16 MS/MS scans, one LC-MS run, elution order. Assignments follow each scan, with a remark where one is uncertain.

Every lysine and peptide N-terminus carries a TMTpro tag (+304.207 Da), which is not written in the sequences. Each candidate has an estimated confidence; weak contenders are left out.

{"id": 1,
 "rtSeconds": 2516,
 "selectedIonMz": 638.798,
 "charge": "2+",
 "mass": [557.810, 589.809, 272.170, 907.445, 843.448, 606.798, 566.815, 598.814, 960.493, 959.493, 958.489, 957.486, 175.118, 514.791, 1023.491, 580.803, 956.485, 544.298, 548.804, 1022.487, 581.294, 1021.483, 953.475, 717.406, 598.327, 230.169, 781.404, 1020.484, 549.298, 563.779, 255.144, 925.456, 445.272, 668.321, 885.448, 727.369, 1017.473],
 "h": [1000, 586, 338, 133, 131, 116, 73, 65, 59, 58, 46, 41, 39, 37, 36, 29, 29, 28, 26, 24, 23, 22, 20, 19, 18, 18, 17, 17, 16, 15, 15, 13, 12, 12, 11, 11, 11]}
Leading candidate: M[Oxidation]ESLGS[Phospho]PR [near certain]
Modifications: oxidation on M1 and phosphorylation on S6
Interpreted peaks:
175.12  y_1
255.14  y_2-NH3
272.17  y_2
581.29  b_2
589.81  precursor-H3PO4++
598.33  y_6-H3PO4
606.80  precursor-CH4SO++
668.32  b_3
717.41  b_4-CH4SO
727.37  y_7-H3PO4
781.40  b_4
907.45  b_6-H3PO4

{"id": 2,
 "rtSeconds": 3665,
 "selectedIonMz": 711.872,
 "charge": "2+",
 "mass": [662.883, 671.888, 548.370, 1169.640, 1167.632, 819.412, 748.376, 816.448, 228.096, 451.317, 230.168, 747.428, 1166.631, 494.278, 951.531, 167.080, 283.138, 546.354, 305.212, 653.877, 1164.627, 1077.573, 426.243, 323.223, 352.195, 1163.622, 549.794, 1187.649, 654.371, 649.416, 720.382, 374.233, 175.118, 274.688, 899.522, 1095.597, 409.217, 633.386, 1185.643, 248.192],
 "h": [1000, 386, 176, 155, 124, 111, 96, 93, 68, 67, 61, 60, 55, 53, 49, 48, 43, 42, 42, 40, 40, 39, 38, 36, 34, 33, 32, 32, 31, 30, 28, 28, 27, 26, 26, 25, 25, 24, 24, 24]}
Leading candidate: S[Phospho]GQQIVGPPR [toss-up]
Interpreted peaks:
175.12  y_1
305.21  intact tag
352.20  y_3-NH3
409.22  y_4-NH3
426.24  y_4
662.88  precursor-H3PO4++
899.52  b_6-H3PO4
951.53  y_9

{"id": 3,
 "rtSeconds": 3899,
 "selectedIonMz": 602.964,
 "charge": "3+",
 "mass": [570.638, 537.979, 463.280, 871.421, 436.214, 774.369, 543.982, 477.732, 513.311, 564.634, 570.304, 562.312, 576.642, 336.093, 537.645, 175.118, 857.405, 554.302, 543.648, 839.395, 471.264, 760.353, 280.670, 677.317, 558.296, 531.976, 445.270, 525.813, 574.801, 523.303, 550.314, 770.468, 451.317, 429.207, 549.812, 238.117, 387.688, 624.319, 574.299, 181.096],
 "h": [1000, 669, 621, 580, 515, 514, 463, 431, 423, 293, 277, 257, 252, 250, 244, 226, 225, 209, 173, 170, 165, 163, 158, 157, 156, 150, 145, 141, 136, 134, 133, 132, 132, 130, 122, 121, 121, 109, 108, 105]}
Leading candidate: TSS[Phospho]PLRTS[Phospho]PQLR [long shot] or TS[Phospho]SPLRTS[Phospho]PQLR [long shot] or T[Phospho]SSPLRTS[Phospho]PQLR [long shot]
The peaks do not settle the modification site.
Interpreted peaks (top candidate):
175.12  y_1
513.31  y_4
562.31  b_3-H3PO4
570.30  precursor-H3PO4+++
574.30  y_9++
574.80  y_9++ iso1
760.35  b_10++

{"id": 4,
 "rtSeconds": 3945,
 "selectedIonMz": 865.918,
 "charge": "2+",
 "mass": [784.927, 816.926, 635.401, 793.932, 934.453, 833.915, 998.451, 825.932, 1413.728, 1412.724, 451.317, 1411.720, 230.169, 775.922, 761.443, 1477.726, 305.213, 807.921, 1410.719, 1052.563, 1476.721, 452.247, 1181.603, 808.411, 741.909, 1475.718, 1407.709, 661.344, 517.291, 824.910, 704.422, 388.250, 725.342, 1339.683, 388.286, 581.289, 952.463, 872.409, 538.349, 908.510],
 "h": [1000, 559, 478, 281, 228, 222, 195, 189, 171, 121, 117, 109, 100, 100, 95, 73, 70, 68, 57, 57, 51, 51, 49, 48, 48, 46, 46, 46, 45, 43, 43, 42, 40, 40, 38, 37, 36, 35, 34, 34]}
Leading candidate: M[Oxidation]EGSFGS[Phospho]PSK [near certain]
Modifications: oxidation on M1 and phosphorylation on S7
Interpreted peaks:
305.21  intact tag
451.32  y_1
452.25  b_1
517.29  b_2-CH4SO
538.35  y_2
581.29  b_2
635.40  y_3
661.34  b_4-CH4SO
704.42  y_4-H3PO4
725.34  b_4
761.44  y_5-H3PO4
808.41  b_5-CH4SO
816.93  precursor-H3PO4++
833.92  precursor-CH4SO++
872.41  b_5
908.51  y_6-H3PO4
998.45  b_7-H3PO4
1052.56  y_8-H3PO4
1181.60  y_9-H3PO4

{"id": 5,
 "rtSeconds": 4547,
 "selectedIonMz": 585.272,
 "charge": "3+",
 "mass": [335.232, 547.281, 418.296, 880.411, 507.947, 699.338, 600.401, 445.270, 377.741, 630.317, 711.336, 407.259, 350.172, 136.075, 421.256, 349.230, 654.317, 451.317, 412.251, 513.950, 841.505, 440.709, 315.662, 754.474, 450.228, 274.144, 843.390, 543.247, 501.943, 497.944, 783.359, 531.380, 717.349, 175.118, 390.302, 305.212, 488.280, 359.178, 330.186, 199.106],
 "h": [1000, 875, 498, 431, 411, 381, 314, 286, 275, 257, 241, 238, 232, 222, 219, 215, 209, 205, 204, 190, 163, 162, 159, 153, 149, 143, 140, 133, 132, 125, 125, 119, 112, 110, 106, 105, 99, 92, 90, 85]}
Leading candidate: IIS[Phospho]PGSST[Phospho]PSSTR [near certain]
Modifications: phosphorylation on S3 and phosphorylation on T8
Interpreted peaks:
175.12  y_1
274.14  y_5++
305.21  intact tag
315.66  y_6-H3PO4++
359.18  y_7-H3PO4++
390.30  a_1
418.30  b_1
450.23  y_4
531.38  b_2
547.28  y_5
600.40  b_3-H3PO4
630.32  y_6-H3PO4
717.35  y_7-H3PO4
754.47  b_5-H3PO4
841.51  b_6-H3PO4

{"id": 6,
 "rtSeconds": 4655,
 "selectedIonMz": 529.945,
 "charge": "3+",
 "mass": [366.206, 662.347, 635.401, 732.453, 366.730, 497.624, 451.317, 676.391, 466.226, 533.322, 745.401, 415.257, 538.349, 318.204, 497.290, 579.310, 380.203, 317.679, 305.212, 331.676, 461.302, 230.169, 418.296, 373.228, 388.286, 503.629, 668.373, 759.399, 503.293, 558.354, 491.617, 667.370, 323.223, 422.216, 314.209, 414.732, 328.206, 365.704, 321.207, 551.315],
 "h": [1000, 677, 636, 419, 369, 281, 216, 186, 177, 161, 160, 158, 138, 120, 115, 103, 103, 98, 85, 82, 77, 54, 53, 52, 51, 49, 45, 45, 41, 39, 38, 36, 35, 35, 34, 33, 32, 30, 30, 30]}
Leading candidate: DAST[Phospho]PPSPK [long shot] or DAS[Phospho]TPPSPK [long shot] or LDPDPS[Phospho]QK [long shot] or DAS[Phospho]TPPPSK [long shot]
Interpreted peaks (top candidate):
305.21  intact tag
318.20  y_3++
366.73  y_4++
415.26  y_5++
451.32  y_1
497.29  precursor-H3PO4+++
635.40  y_3
732.45  y_4

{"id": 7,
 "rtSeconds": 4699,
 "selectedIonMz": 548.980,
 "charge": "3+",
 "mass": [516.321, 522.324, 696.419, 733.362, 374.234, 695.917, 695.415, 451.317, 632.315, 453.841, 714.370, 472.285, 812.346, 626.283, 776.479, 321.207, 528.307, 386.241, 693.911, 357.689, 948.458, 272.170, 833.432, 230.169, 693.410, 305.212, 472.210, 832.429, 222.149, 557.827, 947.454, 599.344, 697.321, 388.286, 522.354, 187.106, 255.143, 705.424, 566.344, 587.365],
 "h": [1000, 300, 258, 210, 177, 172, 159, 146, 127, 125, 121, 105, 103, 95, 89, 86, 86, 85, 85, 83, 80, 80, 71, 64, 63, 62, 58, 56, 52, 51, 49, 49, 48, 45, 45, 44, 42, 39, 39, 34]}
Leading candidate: S[Phospho]ALGRPLDK [toss-up]
Interpreted peaks:
305.21  intact tag
386.24  b_5-H3PO4++
451.32  y_1
472.21  b_1
516.32  precursor-H3PO4+++
566.34  y_2
587.37  y_8++
776.48  y_4

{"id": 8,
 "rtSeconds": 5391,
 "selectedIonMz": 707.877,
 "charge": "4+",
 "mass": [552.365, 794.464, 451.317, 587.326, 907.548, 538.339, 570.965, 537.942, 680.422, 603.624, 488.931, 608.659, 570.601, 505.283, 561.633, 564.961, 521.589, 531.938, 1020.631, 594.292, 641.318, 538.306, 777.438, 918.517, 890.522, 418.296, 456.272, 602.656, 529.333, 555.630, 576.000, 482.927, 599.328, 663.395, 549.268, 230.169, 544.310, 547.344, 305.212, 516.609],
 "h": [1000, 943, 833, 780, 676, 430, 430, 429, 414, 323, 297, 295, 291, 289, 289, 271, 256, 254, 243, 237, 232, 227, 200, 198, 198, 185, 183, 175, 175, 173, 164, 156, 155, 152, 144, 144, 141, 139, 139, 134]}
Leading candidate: ISS[Phospho]KS[Phospho]PGHM[Oxidation]VILNQTK [toss-up] or IS[Phospho]SKS[Phospho]PGHM[Oxidation]VILNQTK [toss-up] or IS[Phospho]S[Phospho]KSPGHM[Oxidation]VILNQTK [long shot]
The peaks do not settle the modification site.
Interpreted peaks (top candidate):
305.21  intact tag
418.30  b_1
451.32  y_1
521.59  b_8+++
552.37  y_2
570.60  b_9+++
587.33  b_5-H3PO4++
603.62  b_10+++
641.32  b_11+++
663.40  y_3-NH3
680.42  y_3
777.44  y_4-NH3
794.46  y_4
890.52  y_5-NH3
907.55  y_5
1020.63  y_6

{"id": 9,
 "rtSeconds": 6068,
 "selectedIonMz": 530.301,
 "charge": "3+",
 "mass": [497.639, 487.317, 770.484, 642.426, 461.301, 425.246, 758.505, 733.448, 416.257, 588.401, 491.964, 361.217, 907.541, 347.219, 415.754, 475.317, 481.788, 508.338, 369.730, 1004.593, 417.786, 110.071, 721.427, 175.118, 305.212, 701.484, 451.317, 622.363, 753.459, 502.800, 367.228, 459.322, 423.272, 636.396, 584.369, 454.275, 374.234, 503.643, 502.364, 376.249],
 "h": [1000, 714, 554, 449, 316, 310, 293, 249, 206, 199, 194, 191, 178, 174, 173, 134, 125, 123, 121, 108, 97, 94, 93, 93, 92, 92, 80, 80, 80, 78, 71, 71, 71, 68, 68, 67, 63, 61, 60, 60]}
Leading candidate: S[Phospho]LPHQLLLQR [near certain]
Modifications: phosphorylation on S1
Interpreted peaks:
110.07  imm. H
175.12  y_1
305.21  intact tag
361.22  b_4-H3PO4++
416.26  y_3
425.25  b_5-H3PO4++
454.28  y_7++
481.79  b_6-H3PO4++
487.32  b_2-H3PO4
497.64  precursor-H3PO4+++
502.80  y_8++
584.37  b_3-H3PO4
642.43  y_5
721.43  b_4-H3PO4
753.46  y_6-NH3
770.48  y_6
907.54  y_7
1004.59  y_8

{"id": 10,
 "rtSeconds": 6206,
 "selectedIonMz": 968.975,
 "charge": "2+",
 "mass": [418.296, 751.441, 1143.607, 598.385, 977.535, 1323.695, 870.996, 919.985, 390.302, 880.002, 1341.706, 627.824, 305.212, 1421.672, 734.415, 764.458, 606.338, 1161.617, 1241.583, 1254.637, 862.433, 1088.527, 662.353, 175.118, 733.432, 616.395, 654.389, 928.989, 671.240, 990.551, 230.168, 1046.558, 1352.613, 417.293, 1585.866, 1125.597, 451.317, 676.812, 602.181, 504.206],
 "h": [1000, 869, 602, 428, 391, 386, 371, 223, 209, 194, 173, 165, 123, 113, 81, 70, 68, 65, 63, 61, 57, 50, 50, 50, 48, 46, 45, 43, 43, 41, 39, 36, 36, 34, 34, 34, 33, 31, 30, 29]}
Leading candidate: LPT[Phospho]PS[Phospho]PEPPPSVVR [near certain]
Modifications: phosphorylation on T3 and phosphorylation on S5
Interpreted peaks:
175.12  y_1
305.21  intact tag
390.30  a_1
418.30  b_1
598.39  b_3-H3PO4
654.39  y_6
733.43  y_7-H2O
734.42  y_7-NH3
751.44  y_7
862.43  b_5-H3PO4
919.99  precursor-H3PO4++
977.54  y_9
1046.56  y_10-H3PO4
1088.53  b_7-H3PO4
1143.61  y_11-H3PO4
1241.58  y_11
1421.67  y_13-H3PO4

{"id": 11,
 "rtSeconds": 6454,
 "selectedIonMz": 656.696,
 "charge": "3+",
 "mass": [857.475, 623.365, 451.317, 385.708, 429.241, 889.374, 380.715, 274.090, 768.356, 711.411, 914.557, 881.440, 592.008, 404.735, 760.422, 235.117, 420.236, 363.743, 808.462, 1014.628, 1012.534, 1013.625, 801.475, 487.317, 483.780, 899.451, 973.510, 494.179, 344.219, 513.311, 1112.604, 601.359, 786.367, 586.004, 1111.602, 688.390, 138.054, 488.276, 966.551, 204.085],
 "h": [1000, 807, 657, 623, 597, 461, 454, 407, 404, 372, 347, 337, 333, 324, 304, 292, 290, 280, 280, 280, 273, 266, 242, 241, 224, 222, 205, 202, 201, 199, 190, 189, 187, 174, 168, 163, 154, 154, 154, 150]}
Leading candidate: NS[Phospho]LSILVPHGDK [very likely]
Modifications: phosphorylation on S2
Interpreted peaks:
235.12  PH internal
380.72  y_4++
420.24  y_5-H2O++
429.24  y_5++
451.32  y_1
488.28  b_2-H3PO4
601.36  b_3-H3PO4
623.37  y_3
688.39  b_4-H3PO4
760.42  y_4
768.36  b_4-H2O
786.37  b_4
801.48  b_5-H3PO4
857.48  y_5
881.44  b_5-H2O
899.45  b_5
914.56  b_6-H3PO4
1012.53  b_6
1013.63  b_7-H3PO4
1014.63  b_7-H3PO4 iso1
1111.60  b_7
1112.60  b_7 iso1

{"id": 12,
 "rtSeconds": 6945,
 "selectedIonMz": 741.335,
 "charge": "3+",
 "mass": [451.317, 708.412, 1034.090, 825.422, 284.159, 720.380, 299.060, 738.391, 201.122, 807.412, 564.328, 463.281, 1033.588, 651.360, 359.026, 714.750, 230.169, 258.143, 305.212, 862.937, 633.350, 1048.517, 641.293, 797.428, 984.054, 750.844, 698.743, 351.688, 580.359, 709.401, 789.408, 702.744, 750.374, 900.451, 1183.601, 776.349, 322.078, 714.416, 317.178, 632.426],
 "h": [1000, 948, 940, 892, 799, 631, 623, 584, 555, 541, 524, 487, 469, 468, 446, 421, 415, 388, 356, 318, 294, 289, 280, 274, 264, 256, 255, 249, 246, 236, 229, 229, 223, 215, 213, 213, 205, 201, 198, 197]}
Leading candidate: SATSSSPGS[Phospho]PIHSLETS[Phospho]L [toss-up] or SATSSSPGSPIHS[Phospho]LETS[Phospho]L [long shot] or SATSSSPGS[Phospho]PIHSLET[Phospho]SL [long shot] or SATSSSPGS[Phospho]PLHSLET[Phospho]SL [long shot]
Interpreted peaks (top candidate):
201.12  y_2-H3PO4
305.21  intact tag
322.08  PGS[Phospho] internal
463.28  b_2
564.33  b_3
633.35  b_4-H2O
651.36  b_4
720.38  b_5-H2O
738.39  b_5
797.43  a_6
807.41  b_6-H2O
825.42  b_6
862.94  b_15-H3PO4++
1048.52  b_9-H3PO4

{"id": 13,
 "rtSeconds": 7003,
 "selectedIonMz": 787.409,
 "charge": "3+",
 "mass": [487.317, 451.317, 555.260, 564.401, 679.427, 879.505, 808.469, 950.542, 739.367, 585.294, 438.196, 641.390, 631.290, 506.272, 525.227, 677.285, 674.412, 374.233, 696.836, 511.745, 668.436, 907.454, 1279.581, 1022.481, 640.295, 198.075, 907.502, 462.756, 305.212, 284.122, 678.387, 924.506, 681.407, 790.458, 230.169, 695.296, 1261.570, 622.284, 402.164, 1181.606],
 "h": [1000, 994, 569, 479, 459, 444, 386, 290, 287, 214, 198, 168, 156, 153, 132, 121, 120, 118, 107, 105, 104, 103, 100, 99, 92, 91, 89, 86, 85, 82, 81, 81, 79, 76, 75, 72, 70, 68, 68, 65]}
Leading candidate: S[Phospho]IPGPADSSTLAAEDLK [near certain]
Modifications: phosphorylation on S1
Interpreted peaks:
284.12  PAD internal
305.21  intact tag
438.20  PGPAD internal
451.32  y_1
487.32  b_2-H3PO4
525.23  PGPADS internal
564.40  y_2
585.29  b_2
641.39  b_4-H3PO4
679.43  y_3
739.37  b_4
790.46  y_4-H2O
808.47  y_4
879.51  y_5
907.45  b_6
924.51  b_7-H3PO4
950.54  y_6
1022.48  b_7
1279.58  b_10-H2O

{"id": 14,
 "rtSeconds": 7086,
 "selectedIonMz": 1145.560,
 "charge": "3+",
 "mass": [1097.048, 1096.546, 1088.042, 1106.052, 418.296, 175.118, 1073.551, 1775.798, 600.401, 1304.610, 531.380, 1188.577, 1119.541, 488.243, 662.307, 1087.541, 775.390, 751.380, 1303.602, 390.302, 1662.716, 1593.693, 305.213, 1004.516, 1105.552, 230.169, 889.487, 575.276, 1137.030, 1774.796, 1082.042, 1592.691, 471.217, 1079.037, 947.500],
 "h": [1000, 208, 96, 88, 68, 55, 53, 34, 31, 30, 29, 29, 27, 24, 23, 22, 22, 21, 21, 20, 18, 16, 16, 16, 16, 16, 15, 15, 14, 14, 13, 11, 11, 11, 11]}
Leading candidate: TS[Phospho]AETADVATSELLVNQASTNPVPGDGLHR [long shot] or TSAETADVATSELLVNQAS[Phospho]TNPVPGDGLHR [long shot] or TSAET[Phospho]ADVATSELLVNQASTNPVPGDGLHR [long shot] or TSAETADVATS[Phospho]ELLVNQASTNPVPGDGLHR [long shot]
The peaks do not settle the modification site.
Interpreted peaks (top candidate):
175.12  y_1
305.21  intact tag
751.38  y_7
947.50  y_9

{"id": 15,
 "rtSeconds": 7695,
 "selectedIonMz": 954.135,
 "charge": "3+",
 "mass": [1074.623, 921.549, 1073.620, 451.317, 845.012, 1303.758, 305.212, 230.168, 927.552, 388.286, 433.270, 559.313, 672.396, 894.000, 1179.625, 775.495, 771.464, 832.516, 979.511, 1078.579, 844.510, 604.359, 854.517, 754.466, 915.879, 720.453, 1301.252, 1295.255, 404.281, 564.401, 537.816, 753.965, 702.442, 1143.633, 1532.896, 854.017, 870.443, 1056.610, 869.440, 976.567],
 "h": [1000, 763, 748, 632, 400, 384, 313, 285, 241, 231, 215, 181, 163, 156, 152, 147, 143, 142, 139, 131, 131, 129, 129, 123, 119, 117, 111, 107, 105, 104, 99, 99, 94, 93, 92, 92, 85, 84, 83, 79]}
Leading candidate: VAEFNNVTPLS[Phospho]EEEVT[Phospho]SVK [long shot] or VAEFNNVTPLS[Phospho]EEEVTS[Phospho]VK [long shot]
The peaks do not settle the modification site.
Interpreted peaks (top candidate):
305.21  intact tag
404.28  b_1
451.32  y_1
604.36  b_3
720.45  y_4-H3PO4
979.51  b_6
1078.58  b_7
1179.63  b_8

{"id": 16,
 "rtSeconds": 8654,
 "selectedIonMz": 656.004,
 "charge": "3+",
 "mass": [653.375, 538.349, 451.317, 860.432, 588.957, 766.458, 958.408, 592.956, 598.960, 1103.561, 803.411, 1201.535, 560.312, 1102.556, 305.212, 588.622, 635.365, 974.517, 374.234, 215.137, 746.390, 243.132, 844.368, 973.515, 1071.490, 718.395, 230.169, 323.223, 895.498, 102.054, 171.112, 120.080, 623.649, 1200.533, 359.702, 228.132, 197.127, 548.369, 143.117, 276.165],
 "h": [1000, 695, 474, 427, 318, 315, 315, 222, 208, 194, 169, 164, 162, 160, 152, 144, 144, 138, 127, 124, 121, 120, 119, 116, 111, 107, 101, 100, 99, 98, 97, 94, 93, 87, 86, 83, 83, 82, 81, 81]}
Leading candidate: S[Phospho]WWGGLEIDSK [near certain]
Modifications: phosphorylation on S1
Interpreted peaks:
102.05  imm. E
143.12  GL-CO internal
171.11  GL internal
215.14  LE-CO internal
228.13  GGL internal
243.13  LE internal
305.21  intact tag
451.32  y_1
538.35  y_2
560.31  b_2-H3PO4
635.37  y_3-H2O
653.38  y_3
746.39  b_3-H3PO4
766.46  y_4
803.41  b_4-H3PO4
844.37  b_3
860.43  b_5-H3PO4
895.50  y_5
958.41  b_5
973.52  b_6-H3PO4
974.52  b_6-H3PO4 iso1
1071.49  b_6
1102.56  b_7-H3PO4
1103.56  b_7-H3PO4 iso1
1200.53  b_7

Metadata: TMT-labelled peptides enriched for phosphopeptides (pS/pT/pY), fractionated, analysed by LC-MS with a 180 min gradient. The sample: fraction: 5. Protein digestion was performed with trypsin. Fragmented using HCD.